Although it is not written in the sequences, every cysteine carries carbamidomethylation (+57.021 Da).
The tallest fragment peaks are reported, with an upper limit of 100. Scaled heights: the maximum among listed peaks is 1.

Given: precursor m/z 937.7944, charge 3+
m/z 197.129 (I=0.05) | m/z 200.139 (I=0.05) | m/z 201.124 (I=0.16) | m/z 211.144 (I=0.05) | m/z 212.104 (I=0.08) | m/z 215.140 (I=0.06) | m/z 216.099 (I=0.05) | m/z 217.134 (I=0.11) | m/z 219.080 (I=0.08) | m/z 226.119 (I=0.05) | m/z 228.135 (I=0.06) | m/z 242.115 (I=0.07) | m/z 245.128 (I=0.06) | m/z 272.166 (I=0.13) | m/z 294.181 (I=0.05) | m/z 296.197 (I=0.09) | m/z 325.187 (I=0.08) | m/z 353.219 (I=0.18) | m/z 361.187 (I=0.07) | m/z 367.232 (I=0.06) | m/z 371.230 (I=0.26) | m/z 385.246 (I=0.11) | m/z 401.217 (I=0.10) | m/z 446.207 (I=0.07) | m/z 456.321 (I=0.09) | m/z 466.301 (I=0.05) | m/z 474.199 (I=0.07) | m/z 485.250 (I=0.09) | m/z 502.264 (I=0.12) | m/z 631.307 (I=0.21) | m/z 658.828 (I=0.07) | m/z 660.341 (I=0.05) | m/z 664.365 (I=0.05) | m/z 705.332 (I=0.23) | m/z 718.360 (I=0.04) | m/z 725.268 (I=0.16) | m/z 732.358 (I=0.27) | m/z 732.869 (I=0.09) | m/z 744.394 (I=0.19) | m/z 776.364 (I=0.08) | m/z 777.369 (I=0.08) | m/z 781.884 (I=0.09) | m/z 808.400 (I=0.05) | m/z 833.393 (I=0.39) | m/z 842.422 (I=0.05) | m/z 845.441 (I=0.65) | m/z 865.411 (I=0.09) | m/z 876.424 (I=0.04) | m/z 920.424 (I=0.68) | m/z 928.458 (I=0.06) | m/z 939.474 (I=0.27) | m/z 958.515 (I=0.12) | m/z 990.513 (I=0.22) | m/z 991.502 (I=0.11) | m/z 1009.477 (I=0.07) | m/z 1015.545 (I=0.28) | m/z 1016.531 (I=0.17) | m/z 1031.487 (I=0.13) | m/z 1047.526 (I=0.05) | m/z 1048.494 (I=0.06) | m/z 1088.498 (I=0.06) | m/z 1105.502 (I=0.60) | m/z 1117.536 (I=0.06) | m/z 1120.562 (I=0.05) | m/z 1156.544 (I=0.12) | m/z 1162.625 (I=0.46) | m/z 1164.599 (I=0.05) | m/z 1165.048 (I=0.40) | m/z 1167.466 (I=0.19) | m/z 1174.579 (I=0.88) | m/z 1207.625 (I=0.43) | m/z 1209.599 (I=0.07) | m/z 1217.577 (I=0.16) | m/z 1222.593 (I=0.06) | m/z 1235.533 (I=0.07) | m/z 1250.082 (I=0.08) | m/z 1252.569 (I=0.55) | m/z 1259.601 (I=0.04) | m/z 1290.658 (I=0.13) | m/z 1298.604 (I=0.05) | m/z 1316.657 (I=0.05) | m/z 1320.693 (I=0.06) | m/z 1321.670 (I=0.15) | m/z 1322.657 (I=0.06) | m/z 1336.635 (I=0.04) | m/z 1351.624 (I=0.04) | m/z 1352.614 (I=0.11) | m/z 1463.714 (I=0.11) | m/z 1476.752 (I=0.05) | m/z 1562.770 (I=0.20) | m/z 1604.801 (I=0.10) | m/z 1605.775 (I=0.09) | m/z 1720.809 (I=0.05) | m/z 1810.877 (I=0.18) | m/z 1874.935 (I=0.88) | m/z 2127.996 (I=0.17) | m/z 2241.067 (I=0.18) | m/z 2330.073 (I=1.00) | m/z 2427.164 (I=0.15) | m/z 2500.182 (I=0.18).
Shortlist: {"VTIGLPAGSHCNGAWQFGITIETPER": "strong, 90%"}
Mods: only the fixed ones
Elemental formula: C124H191N35O38S
Calculated mass: 2810.3810 Da
Precursor error: -7.0 ppm
Share of listed intensity explained: 19%
Cleavages seen: 12 of 25
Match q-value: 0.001
Protein match: Uncharacterized protein LOC436988 (zgc:92360, Q6DG41)
Location: 310-335
Organism: Danio rerio
Marked peaks:
mz,ion
845.441,y7
1162.625,y10
1015.545,y9
371.230,b4
631.307,y5
744.394,y6
353.219,b4-H2O
201.124,b2
502.264,y4
958.515,y8
1604.801,y14
401.217,y3
296.197,b3-H2O
1476.752,y12
466.301,b5-H2O

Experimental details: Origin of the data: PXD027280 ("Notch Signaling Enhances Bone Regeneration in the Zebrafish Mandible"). Origin (species): Danio rerio. Recorded for this sample: material: regenerating mandible tissue. Protein digestion was performed with trypsin. Acquisition instrument: Q Exactive HF. The peak lists were processed by MaxQuant, which moves fragments of known charge to their 1+ m/z.